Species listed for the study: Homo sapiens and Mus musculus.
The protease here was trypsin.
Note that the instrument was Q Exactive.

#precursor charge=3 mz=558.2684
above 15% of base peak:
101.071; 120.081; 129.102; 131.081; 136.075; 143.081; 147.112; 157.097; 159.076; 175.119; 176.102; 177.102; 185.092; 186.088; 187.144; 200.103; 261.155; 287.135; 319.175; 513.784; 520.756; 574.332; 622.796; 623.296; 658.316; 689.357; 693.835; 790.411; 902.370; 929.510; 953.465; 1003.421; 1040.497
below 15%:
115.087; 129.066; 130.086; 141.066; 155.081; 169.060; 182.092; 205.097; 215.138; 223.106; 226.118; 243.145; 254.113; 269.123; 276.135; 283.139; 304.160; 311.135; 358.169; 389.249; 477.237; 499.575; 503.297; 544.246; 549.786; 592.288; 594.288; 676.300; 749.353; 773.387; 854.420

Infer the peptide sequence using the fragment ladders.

With a charge of 3+, the precursor at m/z 558.2684 amounts to 1671.783 Da as a neutral molecule.

y series, read from the C-terminus, starting from water plus a proton (19.018):
y1 147.112: +128.094 = K
y2 261.155: +114.043 = N
y3 389.249: +128.094 = K
y4 503.297: +114.048 = N
y5 574.332: +71.035 = A
y6 689.357: +115.025 = D
y7 790.411: +101.054 = T
y8 953.465: +163.054 = Y
y9 1040.497: +87.032 = S
Between the last y ion and the whole peptide (MH+): 632.29 = an unassigned stretch

b series, read from the N-terminus, starting from a proton (1.007):
b2 159.076: +158.069 = a mass that would fit A + S, or G + T
b3 287.135: +128.059 = Q
b4 358.169: +71.034 = A

From b 358.169, y 1040.497 and the neutral mass: 275.13 = a mass that would fit F + Q, or K + M(+15.99)

Sequence with mass gaps: <gap 158.069>QA<gap 275.13>SYTDANKNK.

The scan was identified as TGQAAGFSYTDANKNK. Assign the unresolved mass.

TG weighs 158.069, for the gap of 158.069.
AGF weighs 275.127, for the gap of 275.13.
Whole peptide: calculated 1671.785 Da, measured 1671.783.

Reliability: 99%
Assigned peaks: imm. Q (101.07), b2 (159.08), y1-18 (129.10), imm. Y (136.08), imm. F (120.08), y9 (1040.50), y7 (790.41), y2(2+) (131.08), b3 (287.14), y6 (689.36), int(GF-28) (177.10), y8 (953.47), y11(2+) iso1 (623.30), y9(2+) (520.76), int(QA) (200.10), y5 (574.33), y13(2+) (693.84), y11(2+) (622.80), int(GQ) (186.09), int(AA) (143.08), y1 (147.11), y2 (261.16), y12(2+) (658.32), y14-17(2+) (749.35), b3-18 (269.12), b4 (358.17), y3 (389.25), y1-17 (130.09), int(AG) (129.07), y10(2+) (594.29), int(AA-28) (115.09), int(GF) (205.10), y4 (503.30), y8(2+) (477.24), y2-18 (243.15), int(AGF) (276.14), b2-18 (141.07)